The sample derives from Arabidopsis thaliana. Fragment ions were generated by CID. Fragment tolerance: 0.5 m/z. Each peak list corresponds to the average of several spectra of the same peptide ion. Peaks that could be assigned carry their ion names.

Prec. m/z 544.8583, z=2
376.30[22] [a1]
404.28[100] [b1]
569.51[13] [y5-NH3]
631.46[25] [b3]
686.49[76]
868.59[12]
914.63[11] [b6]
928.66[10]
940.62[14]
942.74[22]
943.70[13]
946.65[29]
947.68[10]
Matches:
#1 [iTRAQ8plex]-VVQILGR, 95%
Monoisotopic mass: 1087.7020 Da | Bonds covered: 3 of 6 | Source protein: Chaperone protein ClpC1, chloroplastic (CLPC1, Q9FI56) | Location: 286-292